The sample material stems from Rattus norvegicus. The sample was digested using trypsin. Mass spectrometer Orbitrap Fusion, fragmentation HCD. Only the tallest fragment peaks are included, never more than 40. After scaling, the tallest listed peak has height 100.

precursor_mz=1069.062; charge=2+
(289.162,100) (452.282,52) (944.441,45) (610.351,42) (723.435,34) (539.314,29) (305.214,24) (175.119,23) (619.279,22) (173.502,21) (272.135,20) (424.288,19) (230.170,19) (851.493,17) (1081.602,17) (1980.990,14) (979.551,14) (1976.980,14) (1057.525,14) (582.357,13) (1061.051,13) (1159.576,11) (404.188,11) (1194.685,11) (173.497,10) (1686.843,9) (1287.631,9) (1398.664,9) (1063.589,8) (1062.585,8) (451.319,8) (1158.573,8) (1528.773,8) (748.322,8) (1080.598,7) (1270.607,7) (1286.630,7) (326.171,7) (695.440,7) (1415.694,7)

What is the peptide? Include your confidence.
[+304.2071]-FSALQQTLPVENTDNR - 0.99

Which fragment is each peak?
175.12 = y1; 272.14 = y2-NH3; 289.16 = y2; 305.21 = tag ion; 326.17 = internal PVE; 404.19 = y3; 424.29 = a1; 452.28 = b1; 539.31 = b2; 582.36 = a3; 610.35 = b3; 619.28 = y5; 695.44 = a4; 723.44 = b4; 748.32 = y6; 851.49 = b5; 944.44 = y8; 979.55 = b6; 1057.53 = y9; 1062.59 = b7-H2O; 1063.59 = b7-H2O M+1; 1080.60 = b7; 1158.57 = y10; 1159.58 = y10 M+1; 1286.63 = y11; 1287.63 = y11 M+1

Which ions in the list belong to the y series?
y1, y2, y3, y5, y6, y8, y9, y10 and y11.

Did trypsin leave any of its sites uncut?
No missed sites.